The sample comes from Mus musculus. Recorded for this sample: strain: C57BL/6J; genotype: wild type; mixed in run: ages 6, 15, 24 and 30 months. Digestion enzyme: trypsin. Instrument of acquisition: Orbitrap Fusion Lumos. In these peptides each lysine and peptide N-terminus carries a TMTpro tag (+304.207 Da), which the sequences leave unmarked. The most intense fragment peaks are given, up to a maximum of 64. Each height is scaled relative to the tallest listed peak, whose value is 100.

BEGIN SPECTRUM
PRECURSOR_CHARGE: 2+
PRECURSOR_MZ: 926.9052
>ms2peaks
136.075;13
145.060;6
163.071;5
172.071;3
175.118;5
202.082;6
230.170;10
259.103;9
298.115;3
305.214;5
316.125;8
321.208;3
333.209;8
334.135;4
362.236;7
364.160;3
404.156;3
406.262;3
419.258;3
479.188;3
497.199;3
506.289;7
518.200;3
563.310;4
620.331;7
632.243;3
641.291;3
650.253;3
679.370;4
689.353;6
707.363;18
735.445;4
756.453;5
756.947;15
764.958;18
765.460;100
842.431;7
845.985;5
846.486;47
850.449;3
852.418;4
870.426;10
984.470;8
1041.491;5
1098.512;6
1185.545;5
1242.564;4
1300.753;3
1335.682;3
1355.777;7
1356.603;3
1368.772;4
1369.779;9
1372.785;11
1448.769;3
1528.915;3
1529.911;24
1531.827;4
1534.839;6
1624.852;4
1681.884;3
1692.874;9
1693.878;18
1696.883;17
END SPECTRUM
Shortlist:
  GGSGGSYGGGGSGGGYGGGSG	confident
Calculated monoisotopic mass: 1851.7944 Da; Precursor error: +0.8 ppm; Intensity explained: 32%; Protein match: Keratin, type I cytoskeletal 9 (KRT9, P35527); Residues: 491-511; Cleavage: one end was not made by the enzyme; Residues whose order the peaks leave open: S20-G21
Peak annotations: Y immonium (136.075); y2-H2O (145.060); y2 (163.071); int GGG (172.071); y3-H2O (202.082); y4-H2O (259.103); intact tag (305.214); y5-H2O (316.125); y5 (334.135); b1 (362.236); b2 (419.258); y6-H2O (479.188); y6 (497.199); b3 (506.289); b4 (563.310); b5 (620.331); y9-H2O (650.253); a6 (679.370); b6-H2O (689.353); b6 (707.363); a7 (842.431); b7-H2O (852.418); b7 (870.426); b9 (984.470); b10 (1041.491); b11 (1098.512); b12 (1185.545); b13 (1242.564); b15 (1356.603)